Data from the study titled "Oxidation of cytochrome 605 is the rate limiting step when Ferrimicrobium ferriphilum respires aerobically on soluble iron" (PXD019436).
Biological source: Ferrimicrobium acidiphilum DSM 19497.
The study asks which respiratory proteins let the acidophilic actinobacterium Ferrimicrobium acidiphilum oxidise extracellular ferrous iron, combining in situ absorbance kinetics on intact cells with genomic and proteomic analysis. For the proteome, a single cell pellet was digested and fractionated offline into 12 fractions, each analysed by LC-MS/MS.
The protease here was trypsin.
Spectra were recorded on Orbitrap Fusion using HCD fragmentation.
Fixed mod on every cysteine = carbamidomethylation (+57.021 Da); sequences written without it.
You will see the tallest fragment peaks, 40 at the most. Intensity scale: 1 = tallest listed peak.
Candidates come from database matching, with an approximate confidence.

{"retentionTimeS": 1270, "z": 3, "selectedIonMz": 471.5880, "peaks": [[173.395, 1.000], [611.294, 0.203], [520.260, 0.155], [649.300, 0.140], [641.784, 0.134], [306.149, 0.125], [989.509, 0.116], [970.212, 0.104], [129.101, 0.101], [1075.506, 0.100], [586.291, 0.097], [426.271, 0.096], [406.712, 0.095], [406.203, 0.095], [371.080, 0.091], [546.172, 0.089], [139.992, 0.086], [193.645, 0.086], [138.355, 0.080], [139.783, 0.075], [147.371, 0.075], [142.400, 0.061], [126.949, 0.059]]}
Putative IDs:
  RDTTHLSVELNK (0.90)
PTMs: none
Molecular formula: C59H101N19O21
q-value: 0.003
Source protein: DsrE/DsrF-like family protein (FEAC_02130, A0A0D8FXH7)
Residues: 58-69
Marked peaks: b5 = 611.294, b5^2 = 306.149, b7^2 = 406.203, b9^2 = 520.260, y1-H2O = 129.101